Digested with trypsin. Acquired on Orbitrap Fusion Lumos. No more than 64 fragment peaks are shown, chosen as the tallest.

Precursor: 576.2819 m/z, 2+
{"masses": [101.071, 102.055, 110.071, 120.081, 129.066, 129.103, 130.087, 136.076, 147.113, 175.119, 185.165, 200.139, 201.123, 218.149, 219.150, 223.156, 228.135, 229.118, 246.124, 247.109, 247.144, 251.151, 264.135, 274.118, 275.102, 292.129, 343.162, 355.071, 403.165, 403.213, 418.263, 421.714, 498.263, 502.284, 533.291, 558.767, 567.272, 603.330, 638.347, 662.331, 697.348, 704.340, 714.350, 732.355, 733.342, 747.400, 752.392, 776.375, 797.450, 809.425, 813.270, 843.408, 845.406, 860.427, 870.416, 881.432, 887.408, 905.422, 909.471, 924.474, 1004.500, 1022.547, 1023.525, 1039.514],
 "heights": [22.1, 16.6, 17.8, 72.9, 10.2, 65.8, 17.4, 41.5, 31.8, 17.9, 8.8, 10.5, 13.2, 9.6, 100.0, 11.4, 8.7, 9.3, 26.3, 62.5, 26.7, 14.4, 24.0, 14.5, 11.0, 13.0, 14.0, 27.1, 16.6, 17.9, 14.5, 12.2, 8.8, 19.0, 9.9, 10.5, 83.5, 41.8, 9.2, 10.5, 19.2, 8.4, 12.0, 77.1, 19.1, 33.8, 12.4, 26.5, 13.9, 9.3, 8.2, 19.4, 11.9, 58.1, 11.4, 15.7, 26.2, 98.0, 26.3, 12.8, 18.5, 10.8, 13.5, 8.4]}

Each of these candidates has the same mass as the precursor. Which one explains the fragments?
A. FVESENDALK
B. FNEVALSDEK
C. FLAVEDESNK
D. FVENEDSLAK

Select D (FVENEDSLAK).

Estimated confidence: 99%
Peak labels:
- y1, 147.113
- y2, 218.149
- y4, 418.263
- y5, 533.291
- y6, 662.331
- y7, 776.375
- y8, 905.422
- y9, 1004.500
- b2, 247.144
- y1-18, 129.103
- y1-17, 130.087
- y2-18, 200.139
- y2-17, 201.123
- y8-18, 887.408
- a2, 219.150
- prec-18^2+, 567.272
- internal-VEN, 343.162
- imm(E), 102.055
- imm(F), 120.081